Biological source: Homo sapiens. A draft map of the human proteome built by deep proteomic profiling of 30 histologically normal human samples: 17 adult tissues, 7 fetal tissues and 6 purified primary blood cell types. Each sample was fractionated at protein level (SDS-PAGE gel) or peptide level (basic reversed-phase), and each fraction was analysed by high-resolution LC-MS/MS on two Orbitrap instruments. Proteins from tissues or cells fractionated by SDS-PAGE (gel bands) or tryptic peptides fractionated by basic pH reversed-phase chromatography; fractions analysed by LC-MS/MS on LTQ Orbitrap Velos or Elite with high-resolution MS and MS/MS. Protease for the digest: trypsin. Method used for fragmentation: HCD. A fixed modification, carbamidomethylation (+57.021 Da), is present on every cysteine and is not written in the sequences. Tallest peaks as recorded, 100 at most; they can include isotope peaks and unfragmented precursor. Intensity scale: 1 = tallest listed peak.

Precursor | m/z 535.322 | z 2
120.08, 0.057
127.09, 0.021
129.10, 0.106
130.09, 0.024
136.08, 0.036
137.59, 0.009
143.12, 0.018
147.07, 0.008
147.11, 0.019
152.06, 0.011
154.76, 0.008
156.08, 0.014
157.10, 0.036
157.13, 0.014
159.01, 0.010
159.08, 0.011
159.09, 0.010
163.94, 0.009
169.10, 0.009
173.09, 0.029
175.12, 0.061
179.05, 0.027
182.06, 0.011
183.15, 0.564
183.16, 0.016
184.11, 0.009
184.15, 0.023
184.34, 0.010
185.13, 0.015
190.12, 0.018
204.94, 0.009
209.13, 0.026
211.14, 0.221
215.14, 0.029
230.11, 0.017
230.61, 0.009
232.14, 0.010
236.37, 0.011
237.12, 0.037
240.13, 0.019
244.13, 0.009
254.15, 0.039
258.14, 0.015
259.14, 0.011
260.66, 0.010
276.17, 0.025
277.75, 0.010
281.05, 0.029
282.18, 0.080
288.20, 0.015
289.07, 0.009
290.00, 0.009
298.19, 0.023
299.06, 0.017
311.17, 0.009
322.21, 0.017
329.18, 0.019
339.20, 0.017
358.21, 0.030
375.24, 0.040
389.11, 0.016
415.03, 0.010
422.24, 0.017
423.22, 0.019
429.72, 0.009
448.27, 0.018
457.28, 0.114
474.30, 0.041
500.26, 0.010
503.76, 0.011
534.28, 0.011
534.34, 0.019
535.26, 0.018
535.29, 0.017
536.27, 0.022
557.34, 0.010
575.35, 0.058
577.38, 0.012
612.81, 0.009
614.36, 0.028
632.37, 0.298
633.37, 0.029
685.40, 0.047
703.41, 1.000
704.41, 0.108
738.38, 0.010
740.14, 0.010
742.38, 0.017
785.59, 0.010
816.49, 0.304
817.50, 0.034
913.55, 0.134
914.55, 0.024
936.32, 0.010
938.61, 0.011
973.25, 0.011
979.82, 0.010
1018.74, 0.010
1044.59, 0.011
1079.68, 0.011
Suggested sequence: (+43.01)-IPIAGTVVTR, secure
Modified residues: carbamylation on the N-terminus; Formula: C47H84N14O14; Share of listed intensity explained: 78%; Cleavages seen: 9 of 9; Source protein: Rho guanine nucleotide exchange factor 6 (ARHGEF6, Q15052); Residues: 496-505; Protein's organism: Homo sapiens; Precursor neutral mass: 1068.629 Da
Marked peaks: {"129.10": "a1", "157.10": "b1", "157.13": "int IA-28", "159.08": "int GT", "175.12": "y1", "183.15": "int PI-28", "184.15": "int PI-28+i", "185.13": "int IA", "211.14": "int PI", "230.11": "int AGT", "240.13": "int GTV-18", "254.15": "b2", "258.14": "int GTV", "259.14": "y2-17", "276.17": "y2", "282.18": "int PIA", "329.18": "int AGTV", "339.20": "int PIAG", "358.21": "y3-17", "375.24": "y3", "448.27": "y9-18^2", "457.28": "y9^2", "474.30": "y4", "557.34": "y5-18", "575.35": "y5", "614.36": "y6-18", "632.37": "y6", "633.37": "y6+i", "685.40": "y7-18", "703.41": "y7", "704.41": "y7+i", "816.49": "y8", "817.50": "y8+i", "913.55": "y9", "914.55": "y9+i"}